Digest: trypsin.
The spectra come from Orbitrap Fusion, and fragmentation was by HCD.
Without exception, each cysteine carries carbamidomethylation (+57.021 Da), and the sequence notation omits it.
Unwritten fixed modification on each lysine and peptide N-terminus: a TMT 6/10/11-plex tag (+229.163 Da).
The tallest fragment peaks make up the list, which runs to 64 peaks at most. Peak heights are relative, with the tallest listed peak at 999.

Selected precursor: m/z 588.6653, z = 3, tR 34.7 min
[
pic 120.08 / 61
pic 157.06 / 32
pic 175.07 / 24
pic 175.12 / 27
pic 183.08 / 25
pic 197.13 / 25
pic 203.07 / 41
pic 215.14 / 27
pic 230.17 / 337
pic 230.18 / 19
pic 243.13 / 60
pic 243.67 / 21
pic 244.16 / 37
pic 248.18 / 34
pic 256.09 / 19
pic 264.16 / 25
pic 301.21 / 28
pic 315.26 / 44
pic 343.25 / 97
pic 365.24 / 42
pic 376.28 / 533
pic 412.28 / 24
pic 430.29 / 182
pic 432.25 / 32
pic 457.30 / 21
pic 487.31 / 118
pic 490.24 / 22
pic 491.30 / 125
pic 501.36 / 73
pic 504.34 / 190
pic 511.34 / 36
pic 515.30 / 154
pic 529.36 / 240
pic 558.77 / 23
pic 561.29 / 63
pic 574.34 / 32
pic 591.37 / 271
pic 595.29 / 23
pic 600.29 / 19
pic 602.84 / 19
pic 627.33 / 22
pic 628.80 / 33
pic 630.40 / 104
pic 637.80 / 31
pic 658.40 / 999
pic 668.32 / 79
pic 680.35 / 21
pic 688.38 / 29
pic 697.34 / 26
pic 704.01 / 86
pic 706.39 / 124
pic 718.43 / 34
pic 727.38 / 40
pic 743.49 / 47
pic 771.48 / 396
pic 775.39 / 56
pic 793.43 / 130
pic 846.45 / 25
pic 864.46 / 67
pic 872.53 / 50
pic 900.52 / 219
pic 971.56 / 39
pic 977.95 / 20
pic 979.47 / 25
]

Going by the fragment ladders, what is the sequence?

Precursor (3+) at m/z 588.6653: neutral mass 1762.974 Da.

y series | from C-terminus | start H2O + H+ (19.018):
y1 376.28: +357.26 = K(+229.16)
y2 504.34: +128.06 = Q
y3 591.37: +87.03 = S
y4 706.39: +115.02 = D
y5 793.43: +87.04 = S
y6 864.46: +71.03 = A
Remaining mass between the last y ion and MH+: 899.52 = an open gap

From a start of one proton (1.007), the b ions read from the N-terminal end:
b1 343.25: +342.24 = L/I with the terminal +229.16
b2 430.29: +87.04 = S
b3 529.36: +99.07 = V
b4 658.40: +129.04 = E
b5 771.48: +113.08 = L/I
b6 900.52: +129.04 = E
b7 971.56: +71.04 = A

Matched peptide: LSVELEASDSQK. Calculated mass: 1762.972 Da. The masses do not tell L from I, so that choice is not read from the ladders.

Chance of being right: 99%
Fragment ions: {"376.28": "y1", "504.34": "y2", "591.37": "y3", "706.39": "y4", "793.43": "y5", "864.46": "y6", "343.25": "b1", "430.29": "b2", "529.36": "b3", "658.40": "b4", "771.48": "b5", "900.52": "b6", "971.56": "b7", "487.31": "y2-NH3", "244.16": "y2-NH3²⁺", "574.34": "y3-NH3", "688.38": "y4-H2O", "846.45": "y6-H2O", "412.28": "b2-H2O", "511.34": "b3-H2O", "315.26": "a1", "501.36": "a3", "630.40": "a4", "743.49": "a5", "872.53": "a6", "175.07": "int SD-CO", "203.07": "int SD", "215.14": "int EL-CO", "243.13": "int EL", "230.17": "tag ion"}